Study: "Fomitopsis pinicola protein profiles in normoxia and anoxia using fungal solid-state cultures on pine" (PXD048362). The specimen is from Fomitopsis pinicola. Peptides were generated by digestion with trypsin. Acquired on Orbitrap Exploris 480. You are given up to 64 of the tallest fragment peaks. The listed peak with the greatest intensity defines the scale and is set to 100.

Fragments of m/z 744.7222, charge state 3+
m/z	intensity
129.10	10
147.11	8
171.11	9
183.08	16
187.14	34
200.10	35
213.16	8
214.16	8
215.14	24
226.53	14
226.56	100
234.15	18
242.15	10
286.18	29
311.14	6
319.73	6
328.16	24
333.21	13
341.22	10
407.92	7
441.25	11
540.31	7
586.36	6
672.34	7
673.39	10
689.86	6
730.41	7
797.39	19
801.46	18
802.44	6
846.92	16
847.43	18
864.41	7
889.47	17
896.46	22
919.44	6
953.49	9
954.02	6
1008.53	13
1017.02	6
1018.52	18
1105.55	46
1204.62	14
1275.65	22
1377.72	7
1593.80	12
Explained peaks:
147.11 y(1)
234.15 y(2)
333.21 y(3)
586.36 y(6)
730.41 y(8)
801.46 y(9)
1377.72 y(14)
1593.80 y(16)
797.39 y(16)^2
846.92 y(17)^2
896.46 y(18)^2
1017.02 y(20)^2
200.10 b(2)
328.16 b(3)
441.25 b(4)
540.31 b(5)
129.10 y(1)-H2O
1008.53 y(20)-NH3^2
183.08 b(2)-NH3
311.14 b(3)-NH3
341.22 internal-QLV
847.43 y(17)^2 M+1
Ranking:
1. AQQLVVTDGFDEKASGGPVVSK	confident, 98%
Molecular formula: C97H158N26O34
Calculated mass: 2231.1434 Da
Matched intensity: 42%
Cleavages seen: 12 of 21
Observed mass: 2231.145 Da
Residues the ladder does not order: A1-Q2, T7-D8, G9-K13, S15-G16, G17-V19
Looks chimeric with: TIAVSESESGIQIR (2+), giving b(2) 215.14, b(3) 286.18, y(7) 802.44, y(8) 889.47, y(9) 1018.52, y(10) 1105.55, y(11) 1204.62, y(12) 1275.65